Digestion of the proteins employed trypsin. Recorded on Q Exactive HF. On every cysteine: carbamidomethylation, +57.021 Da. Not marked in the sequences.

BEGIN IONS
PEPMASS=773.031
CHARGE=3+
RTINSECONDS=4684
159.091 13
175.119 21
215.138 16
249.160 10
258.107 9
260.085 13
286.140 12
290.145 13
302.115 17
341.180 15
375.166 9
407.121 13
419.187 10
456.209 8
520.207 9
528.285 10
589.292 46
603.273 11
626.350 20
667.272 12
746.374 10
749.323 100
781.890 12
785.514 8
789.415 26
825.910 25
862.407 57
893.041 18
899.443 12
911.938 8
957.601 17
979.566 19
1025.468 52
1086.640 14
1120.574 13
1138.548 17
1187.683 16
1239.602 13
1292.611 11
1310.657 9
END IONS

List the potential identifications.
SDGM(ox)LFPDKATLYICGIEDR - confident

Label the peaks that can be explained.
175.12 y1, 290.15 y2, 419.19 y3, 589.29 y5, 749.32 y6, 375.17 y6(2+), 862.41 y7, 1025.47 y8, 1138.55 y9, 1239.60 y10, 825.91 y14(2+), 899.44 y15(2+), 260.09 b3, 407.12 b4, 520.21 b5, 667.27 b6, 1292.61 b12, 456.21 b5-CH4SO, 603.27 b6-CH4SO, 215.14 internal TL, 341.18 internal PDK, 626.35 internal PDKATL

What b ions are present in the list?
b3, b4, b5, b6 and b12.

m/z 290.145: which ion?
The ion y2 gives the peak at m/z 290.145; it corresponds to the last 2 residues (DR), charge 1+.

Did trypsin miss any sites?
Cleavage was missed after K9, for a total of 1.

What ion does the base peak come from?
The peak at m/z 749.323 is the ion y6, which here means the last 6 residues (CGIEDR), charge 1+.